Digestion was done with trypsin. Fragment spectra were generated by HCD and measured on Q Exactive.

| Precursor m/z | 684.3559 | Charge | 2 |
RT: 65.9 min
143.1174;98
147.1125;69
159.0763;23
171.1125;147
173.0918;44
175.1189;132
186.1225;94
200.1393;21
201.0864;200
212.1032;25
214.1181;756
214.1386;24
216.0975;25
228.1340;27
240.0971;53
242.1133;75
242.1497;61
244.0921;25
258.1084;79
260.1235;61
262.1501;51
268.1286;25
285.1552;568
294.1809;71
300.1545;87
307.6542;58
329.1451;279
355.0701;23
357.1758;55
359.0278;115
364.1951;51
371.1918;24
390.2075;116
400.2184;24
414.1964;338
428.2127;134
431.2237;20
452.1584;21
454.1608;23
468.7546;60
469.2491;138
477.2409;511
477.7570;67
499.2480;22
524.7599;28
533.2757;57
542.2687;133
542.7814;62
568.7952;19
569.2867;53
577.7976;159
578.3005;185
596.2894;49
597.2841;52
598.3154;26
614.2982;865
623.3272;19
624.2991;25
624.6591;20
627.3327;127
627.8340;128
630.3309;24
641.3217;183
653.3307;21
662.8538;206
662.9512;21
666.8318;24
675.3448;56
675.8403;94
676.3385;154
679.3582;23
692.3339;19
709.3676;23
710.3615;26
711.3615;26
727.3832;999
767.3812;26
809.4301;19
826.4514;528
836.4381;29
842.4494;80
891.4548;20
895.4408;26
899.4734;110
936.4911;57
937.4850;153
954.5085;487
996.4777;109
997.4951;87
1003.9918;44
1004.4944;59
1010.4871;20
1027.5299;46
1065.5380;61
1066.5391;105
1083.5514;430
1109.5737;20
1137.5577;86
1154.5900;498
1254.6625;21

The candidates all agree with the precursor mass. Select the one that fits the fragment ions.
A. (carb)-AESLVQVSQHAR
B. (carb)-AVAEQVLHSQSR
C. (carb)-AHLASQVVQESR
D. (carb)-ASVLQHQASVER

It is B, (carb)-AVAEQVLHSQSR.

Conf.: strong, 90%
Marked peaks: 143.1174 (VA-28 internal), 171.1125 (VA internal), 173.0918 (AE-28 internal), 175.1189 (y1), 186.1225 (a2), 200.1393 (QV-28 internal), 201.0864 (AE internal), 214.1181 (b2), 216.0975 (SQ internal), 228.1340 (QV internal), 240.0971 (EQ-18 internal), 258.1084 (EQ internal), 262.1501 (y2), 285.1552 (b3), 300.1545 (VAE internal), 329.1451 (AEQ internal), 357.1758 (EQV internal), 364.1951 (y6^2), 390.2075 (y3), 414.1964 (b4), 428.2127 (VAEQ internal), 468.7546 (y8-18^2), 469.2491 (y8-17^2), 477.2409 (y4), 477.7570 (y8^2), 533.2757 (y9-18^2), 568.7952 (y10-18^2), 569.2867 (y10-17^2), 577.7976 (y10^2), 578.3005 (y10^2 M+1), 596.2894 (y5-18), 614.2982 (y5), 624.2991 (b6-17), 627.3327 (y11^2), 627.8340 (y11^2 M+1), 641.3217 (b6), 675.3448 (precursor-18^2), 675.8403 (precursor-17^2), 676.3385 (precursor-17^2 M+1), 709.3676 (y6-18), 710.3615 (y6-17), 727.3832 (y6), 809.4301 (y7-17), 826.4514 (y7), 936.4911 (y8-18), 937.4850 (y8-17), 954.5085 (y8), 1065.5380 (y9-18), 1083.5514 (y9), 1137.5577 (y10-17), 1154.5900 (y10)